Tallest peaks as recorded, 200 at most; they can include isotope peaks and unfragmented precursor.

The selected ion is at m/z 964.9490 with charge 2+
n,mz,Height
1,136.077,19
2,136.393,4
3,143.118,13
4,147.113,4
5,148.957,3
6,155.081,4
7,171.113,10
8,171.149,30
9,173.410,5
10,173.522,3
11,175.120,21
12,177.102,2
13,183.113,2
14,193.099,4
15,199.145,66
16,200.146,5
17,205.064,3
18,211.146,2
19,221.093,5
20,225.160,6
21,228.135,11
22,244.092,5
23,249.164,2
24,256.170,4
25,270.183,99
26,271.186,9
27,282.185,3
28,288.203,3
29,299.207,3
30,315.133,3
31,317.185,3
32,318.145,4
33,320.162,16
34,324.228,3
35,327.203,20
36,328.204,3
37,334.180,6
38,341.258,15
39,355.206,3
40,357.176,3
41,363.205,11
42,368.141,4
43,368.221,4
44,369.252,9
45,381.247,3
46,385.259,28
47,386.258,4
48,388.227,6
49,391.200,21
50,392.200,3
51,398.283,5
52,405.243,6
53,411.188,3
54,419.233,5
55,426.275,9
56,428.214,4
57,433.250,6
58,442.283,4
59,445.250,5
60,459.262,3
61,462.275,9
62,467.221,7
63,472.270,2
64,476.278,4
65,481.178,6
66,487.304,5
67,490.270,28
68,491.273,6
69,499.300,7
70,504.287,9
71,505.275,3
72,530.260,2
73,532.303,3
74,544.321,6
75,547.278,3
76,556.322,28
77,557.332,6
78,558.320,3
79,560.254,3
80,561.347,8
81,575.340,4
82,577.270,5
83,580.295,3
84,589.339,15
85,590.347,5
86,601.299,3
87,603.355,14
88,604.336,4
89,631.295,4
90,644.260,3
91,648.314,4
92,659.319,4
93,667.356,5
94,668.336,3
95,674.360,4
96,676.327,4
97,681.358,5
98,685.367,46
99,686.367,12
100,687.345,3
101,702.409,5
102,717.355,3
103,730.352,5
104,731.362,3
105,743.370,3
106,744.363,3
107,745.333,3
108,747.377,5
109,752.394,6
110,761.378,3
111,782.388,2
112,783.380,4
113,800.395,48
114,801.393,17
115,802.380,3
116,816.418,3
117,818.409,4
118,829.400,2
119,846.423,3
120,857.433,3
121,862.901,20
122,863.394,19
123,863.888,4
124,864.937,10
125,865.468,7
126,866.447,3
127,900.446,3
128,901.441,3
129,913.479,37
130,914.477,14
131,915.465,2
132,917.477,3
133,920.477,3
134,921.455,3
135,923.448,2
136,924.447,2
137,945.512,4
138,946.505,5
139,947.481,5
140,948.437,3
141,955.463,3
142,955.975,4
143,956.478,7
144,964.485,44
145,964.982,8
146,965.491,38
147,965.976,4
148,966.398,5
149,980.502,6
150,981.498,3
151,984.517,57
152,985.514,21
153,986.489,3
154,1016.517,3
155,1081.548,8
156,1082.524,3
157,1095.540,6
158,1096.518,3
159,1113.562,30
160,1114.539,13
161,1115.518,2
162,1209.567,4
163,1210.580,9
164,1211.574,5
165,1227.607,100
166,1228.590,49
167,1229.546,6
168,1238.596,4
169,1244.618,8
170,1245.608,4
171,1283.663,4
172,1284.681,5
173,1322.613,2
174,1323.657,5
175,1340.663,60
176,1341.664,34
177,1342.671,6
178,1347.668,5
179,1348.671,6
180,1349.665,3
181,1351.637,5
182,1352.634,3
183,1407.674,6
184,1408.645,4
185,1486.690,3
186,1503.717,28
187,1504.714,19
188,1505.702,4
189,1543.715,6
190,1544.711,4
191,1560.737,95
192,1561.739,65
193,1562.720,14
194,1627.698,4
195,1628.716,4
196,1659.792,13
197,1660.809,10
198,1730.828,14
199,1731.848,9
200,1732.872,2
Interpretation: GFPGYM[Dioxidation]YTDLATIYER
Confidence in the match: 40%
Lower-ranked matches: none of these 60%
Annotated peaks: y10-NH3 at 1227.607, y1 at 175.120, y14++ at 862.901, Y immonium at 136.077, y9 at 1081.548, y10 at 1244.618, y7 at 865.468, y3 at 467.221, y6 at 752.394, y11 at 1407.674, y8 at 980.502, y5 at 681.358, y13 at 1627.698, y8 13C at 981.498, a2 at 177.102

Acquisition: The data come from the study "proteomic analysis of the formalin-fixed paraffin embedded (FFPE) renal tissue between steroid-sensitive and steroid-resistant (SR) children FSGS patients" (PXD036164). The biological material was derived from Homo sapiens. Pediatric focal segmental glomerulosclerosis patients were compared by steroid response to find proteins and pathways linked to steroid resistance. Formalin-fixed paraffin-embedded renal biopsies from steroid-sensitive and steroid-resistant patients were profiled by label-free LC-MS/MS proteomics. The sample: material: kidney biopsy, formalin-fixed paraffin-embedded; clinical group: focal segmental glomerulosclerosis (children). For digestion, trypsin was used. Instrument used: Q Exactive HF. Fragmentation used: HCD.